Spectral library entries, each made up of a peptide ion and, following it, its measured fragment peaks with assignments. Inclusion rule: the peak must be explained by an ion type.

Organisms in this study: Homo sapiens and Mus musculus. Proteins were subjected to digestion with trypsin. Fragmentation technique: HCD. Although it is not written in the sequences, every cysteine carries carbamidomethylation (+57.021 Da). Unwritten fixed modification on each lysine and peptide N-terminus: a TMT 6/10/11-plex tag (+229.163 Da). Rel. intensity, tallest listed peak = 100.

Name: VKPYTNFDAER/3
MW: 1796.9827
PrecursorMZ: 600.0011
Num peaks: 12
175.119 32 y(1)
230.170 100 whole tag
301.244 12 a(1)
329.239 14 b(1)
343.752 19 b(2)++
375.199 38 y(3)
473.807 7 b(4)++
524.335 10 b(5)++
581.355 18 b(6)++
712.402 44 b(8)++
735.382 12 y(10)++
1112.498 23 y(9)
Probability correct: 99%

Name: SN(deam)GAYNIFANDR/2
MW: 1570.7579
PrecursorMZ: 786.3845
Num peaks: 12
120.080 17 Imm-F
136.075 8 Imm-Y
175.118 63 y(1)
230.169 100 whole tag
289.207 8 a(1)
290.146 13 y(2)
432.228 22 b(2)
560.287 19 b(4)
723.348 13 b(5)
837.392 41 b(6)
950.473 17 b(7)
1140.540 36 y(10)
Probability correct: 99%

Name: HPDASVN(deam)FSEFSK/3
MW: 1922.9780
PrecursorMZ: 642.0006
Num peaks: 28
110.070 5 Imm-H
120.080 35 Imm-F
217.080 5 int SE
230.169 58 whole tag
235.107 14 int FS
290.157 28 b(3)++
325.676 25 b(4)++
339.234 12 a(1)
360.187 33 b(5)-H2O++
367.228 62 b(1)
369.192 30 b(5)++
376.275 47 y(1)
409.721 7 b(6)-H2O++
463.306 100 y(2)
467.233 5 b(7)-H2O++
476.240 50 b(7)++
579.308 18 b(3)
585.255 6 int PDASVN(deam)
610.375 61 y(3)
650.346 11 b(4)
719.370 13 b(5)-H2O
721.408 6 y(4)-H2O
737.380 18 b(5)
739.418 21 y(4)
808.448 6 a(6)
826.451 21 y(5)
836.449 7 b(6)
951.476 30 b(7)
Probability correct: 99%

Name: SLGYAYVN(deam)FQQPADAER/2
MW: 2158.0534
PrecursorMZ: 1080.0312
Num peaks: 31
136.075 4 Imm-Y
175.118 29 y(1)
230.169 45 whole tag
284.123 9 int PAD
289.207 12 a(1)
304.160 5 y(2)
317.201 37 b(1)
375.198 59 y(3)
402.291 9 a(2)
430.284 23 b(2)
487.306 27 b(3)
490.230 7 y(4)
622.375 22 a(4)
641.287 7 y(6)-NH3
650.370 36 b(4)
658.315 19 y(6)
721.407 44 b(5)
769.349 6 y(7)-NH3
786.369 5 y(7)
856.472 8 a(6)
884.468 32 b(6)
983.541 20 b(7)
1061.500 100 y(9)
1098.565 30 b(8)
1159.492 5 y(10)-NH3
1176.526 34 y(10)
1245.624 7 b(9)
1275.602 7 y(11)
1438.649 5 y(12)
1509.705 6 y(13)
1729.803 7 y(15)
Probability correct: 99%